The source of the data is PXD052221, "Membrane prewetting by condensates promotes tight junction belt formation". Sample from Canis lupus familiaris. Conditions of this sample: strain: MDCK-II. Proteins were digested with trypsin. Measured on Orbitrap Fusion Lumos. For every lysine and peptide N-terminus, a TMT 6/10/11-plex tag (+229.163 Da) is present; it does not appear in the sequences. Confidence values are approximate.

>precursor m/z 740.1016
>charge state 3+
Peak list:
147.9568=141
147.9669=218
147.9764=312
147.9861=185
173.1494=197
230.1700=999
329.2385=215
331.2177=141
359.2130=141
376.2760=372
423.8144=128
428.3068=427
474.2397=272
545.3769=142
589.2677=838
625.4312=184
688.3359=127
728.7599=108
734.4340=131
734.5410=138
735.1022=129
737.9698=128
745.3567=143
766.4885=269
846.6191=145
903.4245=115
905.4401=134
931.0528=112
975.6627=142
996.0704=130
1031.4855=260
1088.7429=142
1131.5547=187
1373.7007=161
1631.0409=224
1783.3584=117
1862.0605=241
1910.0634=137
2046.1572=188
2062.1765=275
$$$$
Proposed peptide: EDDVGTGAGVLEIKK, probability 99%
Mods: only the fixed ones
Molecular formula: C89[13C]12H171N20[15N]3O31
Mass error: +0.2 ppm
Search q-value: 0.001
Taxon: Canis lupus
Measured neutral mass: 2217.283 Da
Annotation: 230.17 cleaved tag, 331.22 a1, 359.21 b1, 376.28 y1, 423.81 y3++, 474.24 b2, 589.27 b3, 688.34 b4, 745.36 b5, 846.62 y3, 903.42 b7, 975.66 y4, 1031.49 b9, 1088.74 y5